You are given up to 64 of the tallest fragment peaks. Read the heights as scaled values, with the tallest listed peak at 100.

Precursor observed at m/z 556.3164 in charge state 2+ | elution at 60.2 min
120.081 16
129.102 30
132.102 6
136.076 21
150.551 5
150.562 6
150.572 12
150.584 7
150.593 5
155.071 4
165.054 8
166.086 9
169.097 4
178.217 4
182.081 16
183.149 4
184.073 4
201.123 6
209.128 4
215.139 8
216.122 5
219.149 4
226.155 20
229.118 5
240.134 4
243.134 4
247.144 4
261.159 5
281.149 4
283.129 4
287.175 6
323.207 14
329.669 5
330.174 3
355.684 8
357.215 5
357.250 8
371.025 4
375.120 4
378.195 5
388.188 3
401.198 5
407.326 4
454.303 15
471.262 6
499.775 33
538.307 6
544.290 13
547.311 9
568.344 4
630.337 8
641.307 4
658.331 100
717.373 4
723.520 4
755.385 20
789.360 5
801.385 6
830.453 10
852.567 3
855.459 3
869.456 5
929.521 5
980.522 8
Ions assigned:
mz,ion
132.102,y1
136.076,imm. Y
323.207,PPK internal
329.669,b5(2+)
357.250,y3
378.195,b6(2+)
388.188,b3
454.303,y4
544.290,b4
547.311,p-H2O(2+)
568.344,y5
630.337,a5
641.307,b5-NH3
658.331,b5
755.385,b6
980.522,b8
Sequence: (-17.03)-QYLRNPPKL - high, 98%
Modified residues: cyclisation to pyroglutamate on the N-terminus | Calculated mass: 1110.6186 Da | Mass error: -0.3 ppm | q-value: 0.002 | Protein match: SHC-transforming protein 1 (SHC1, P29353) | Location: 314-322 | Protein's organism: Homo sapiens | Order not fixed by the main ion series: Q1-L3, P7-K8

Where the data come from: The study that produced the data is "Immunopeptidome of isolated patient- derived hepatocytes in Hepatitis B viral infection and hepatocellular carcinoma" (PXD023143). Species of origin: Homo sapiens. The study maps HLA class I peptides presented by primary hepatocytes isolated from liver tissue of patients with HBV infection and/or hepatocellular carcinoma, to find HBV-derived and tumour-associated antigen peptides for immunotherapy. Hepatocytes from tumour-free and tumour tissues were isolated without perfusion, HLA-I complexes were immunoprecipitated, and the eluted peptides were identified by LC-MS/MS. No protease was used to prepare these peptides. The spectra come from Orbitrap Fusion Lumos, and fragmentation was by HCD.